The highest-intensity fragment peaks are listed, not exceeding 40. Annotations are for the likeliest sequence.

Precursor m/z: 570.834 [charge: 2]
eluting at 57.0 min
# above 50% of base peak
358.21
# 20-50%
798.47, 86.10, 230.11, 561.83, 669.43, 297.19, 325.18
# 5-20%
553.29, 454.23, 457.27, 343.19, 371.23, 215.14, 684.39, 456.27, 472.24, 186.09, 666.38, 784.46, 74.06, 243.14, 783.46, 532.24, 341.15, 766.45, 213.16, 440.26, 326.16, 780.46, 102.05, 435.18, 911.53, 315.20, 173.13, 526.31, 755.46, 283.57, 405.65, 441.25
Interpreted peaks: T immonium 74.06, L/I immonium 86.10, internal-TI 215.14, b3 230.11, b4-18 325.18, b4 343.19, y4 358.21, b5-18 454.23, y5 457.27, b5 472.24, y11-18^2+ 526.31, p-18^2+ 561.83, b7-18 666.38, y7 669.43, b7 684.39, a8 755.46, y8-18 780.46, b8 783.46, y8 798.47
Best match: AGTIEVLVPGGK (prob. 90%)
Mods: none | Chemical formula: C51H89N13O16 | Cleavages seen: 5 of 11 | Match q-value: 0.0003 | Source protein: Large ribosomal subunit protein uL11 (rplK, I3R886) | Taxon: Haloferax mediterranei | Order not shown by the fragments: A1-T3, V6-L7, P9-K12

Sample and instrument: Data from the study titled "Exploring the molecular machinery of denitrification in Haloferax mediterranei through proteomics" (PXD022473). The sample was obtained from Haloferax mediterranei ATCC 33500. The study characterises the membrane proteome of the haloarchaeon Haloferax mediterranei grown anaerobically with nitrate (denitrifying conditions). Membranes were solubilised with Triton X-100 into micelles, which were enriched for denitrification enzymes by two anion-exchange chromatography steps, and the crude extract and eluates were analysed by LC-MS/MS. Experimental condition: strain: R-4 (ATCC 33500); material: membrane fraction (detergent micelles); genotype: wild type; treatment: anaerobic with 50 mM nitrate (denitrifying); time: 6 days anaerobic incubation; medium: 20% salt water with 0.5% yeast extract; extract: Triton X-100 solubilised membrane proteins; method: reversed-phase peptide LC, positive ESI QTOF, Auto MS/MS. The enzyme used for digestion was trypsin. Fragmentation type: CID.